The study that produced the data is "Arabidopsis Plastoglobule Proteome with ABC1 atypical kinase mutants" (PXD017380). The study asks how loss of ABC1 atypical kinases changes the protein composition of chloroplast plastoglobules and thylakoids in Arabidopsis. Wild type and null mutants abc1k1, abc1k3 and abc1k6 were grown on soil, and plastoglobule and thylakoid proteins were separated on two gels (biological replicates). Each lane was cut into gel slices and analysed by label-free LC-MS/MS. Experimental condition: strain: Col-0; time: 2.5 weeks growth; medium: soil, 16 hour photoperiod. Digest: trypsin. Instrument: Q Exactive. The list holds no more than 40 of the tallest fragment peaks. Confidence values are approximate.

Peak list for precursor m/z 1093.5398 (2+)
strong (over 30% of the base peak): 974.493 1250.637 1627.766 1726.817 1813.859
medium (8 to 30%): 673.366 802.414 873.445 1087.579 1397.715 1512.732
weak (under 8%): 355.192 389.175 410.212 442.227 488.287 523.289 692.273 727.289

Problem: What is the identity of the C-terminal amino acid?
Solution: R, that is, arginine.

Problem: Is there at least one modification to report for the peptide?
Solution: No modification to report.

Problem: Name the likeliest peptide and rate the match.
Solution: SATISVDDFYLTAEGQAELR
How sure: 0.99
Other candidates: -

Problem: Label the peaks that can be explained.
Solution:
mz,ion
355.192,b_4-H2O
442.227,b_5-H2O
488.287,y_4
673.366,y_6
802.414,y_7
873.445,y_8
974.493,y_9
1087.579,y_10
1250.637,y_11
1397.715,y_12
1512.732,y_13
1627.766,y_14
1726.817,y_15
1813.859,y_16

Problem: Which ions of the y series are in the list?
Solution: y4, y6, y7, y8, y9, y10, y11, y12, y13, y14, y15 and y16.

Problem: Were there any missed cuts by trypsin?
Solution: No missed sites.

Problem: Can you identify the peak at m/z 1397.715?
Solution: You are looking at y_12 at m/z 1397.715, which corresponds to the last 12 residues (FYLTAEGQAELR), charge 1+.